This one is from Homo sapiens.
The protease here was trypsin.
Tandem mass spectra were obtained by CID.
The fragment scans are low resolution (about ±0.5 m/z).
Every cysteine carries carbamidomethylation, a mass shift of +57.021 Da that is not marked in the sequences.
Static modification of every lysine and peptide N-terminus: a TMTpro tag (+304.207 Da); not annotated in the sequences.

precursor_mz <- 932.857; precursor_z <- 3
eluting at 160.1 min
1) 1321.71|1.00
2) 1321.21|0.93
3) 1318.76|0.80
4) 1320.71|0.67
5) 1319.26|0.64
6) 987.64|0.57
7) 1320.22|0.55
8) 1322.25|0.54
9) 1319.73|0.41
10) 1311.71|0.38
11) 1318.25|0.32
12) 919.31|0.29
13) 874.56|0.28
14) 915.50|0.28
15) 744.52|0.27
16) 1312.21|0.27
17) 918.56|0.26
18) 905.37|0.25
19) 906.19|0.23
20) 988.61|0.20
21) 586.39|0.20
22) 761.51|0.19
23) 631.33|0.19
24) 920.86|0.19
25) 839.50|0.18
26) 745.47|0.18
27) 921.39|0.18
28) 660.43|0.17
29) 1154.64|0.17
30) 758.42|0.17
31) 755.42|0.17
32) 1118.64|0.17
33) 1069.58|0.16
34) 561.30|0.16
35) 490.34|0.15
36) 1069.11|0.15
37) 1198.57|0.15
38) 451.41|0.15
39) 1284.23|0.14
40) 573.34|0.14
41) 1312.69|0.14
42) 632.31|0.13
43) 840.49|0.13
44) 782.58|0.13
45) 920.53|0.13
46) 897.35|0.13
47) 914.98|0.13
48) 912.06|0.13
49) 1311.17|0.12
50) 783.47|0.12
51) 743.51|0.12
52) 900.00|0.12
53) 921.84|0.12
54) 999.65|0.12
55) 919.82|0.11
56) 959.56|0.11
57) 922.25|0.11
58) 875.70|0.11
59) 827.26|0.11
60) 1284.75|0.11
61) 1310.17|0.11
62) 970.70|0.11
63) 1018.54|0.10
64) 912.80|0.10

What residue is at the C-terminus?
It is arginine (R).

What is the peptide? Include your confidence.
GQAVTLLPFFTSLTGGSLEELRR (99%)

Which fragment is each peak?
b7 at 987.64; b22^2 at 1311.71; b6 at 874.56; b5-NH3 at 744.52; y16^2 at 905.37; b7 13C at 988.61; b5 at 761.51; b4 at 660.43; y20^2 at 1118.64; y19^2 at 1069.58; b3 at 561.30; b2 at 490.34; y4 at 573.34; b5-H2O at 743.51; b15^2 at 919.82; y8 at 959.56; b6 13C at 875.70; b7-NH3 at 970.70; y18^2 at 1018.54

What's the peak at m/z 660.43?
The identity of the m/z 660.43 peak is b4: the first 4 residues (GQAV), charge 1+.